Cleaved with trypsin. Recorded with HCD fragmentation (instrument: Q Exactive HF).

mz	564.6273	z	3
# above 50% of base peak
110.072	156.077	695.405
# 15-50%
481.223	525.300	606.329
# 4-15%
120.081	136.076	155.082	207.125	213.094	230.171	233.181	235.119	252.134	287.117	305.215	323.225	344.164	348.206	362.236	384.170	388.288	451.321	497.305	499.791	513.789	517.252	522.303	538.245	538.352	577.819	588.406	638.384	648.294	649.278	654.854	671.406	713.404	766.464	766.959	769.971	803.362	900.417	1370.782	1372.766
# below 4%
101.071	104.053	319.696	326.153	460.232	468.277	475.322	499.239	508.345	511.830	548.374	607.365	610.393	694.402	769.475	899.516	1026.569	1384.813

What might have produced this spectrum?
[TMTpro]-GYLGPPHQGPPMH, 99%

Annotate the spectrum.
156.077 [y(1)], 287.117 [y(2)], 384.170 [y(3)], 481.223 [y(4)], 538.245 [y(5)], 803.362 [y(7)], 900.417 [y(8)], 499.239 [y(9)^2], 362.236 [b(1)], 525.300 [b(2)], 638.384 [b(3)], 695.405 [b(4)], 1026.569 [b(7)], 513.789 [b(7)^2], 577.819 [b(8)^2], 606.329 [b(9)^2], 654.854 [b(10)^2], 649.278 [y(6)-NH3], 497.305 [a(2)], 610.393 [a(3)], 155.082 [internal GP], 207.125 [internal PH-CO], 235.119 [internal PH], 252.134 [internal GPP], 326.153 [internal PPM], 460.232 [internal PPHQ], 517.252 [internal PPHQG], 101.071 [imm. Q], 104.053 [imm. M], 110.072 [imm. H], 136.076 [imm. Y], 305.215 [tag ion]

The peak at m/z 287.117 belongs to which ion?
The ion at m/z 287.117 is y(2), corresponding to the last 2 residues (MH), charge 1+.

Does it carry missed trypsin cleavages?
Count: 0.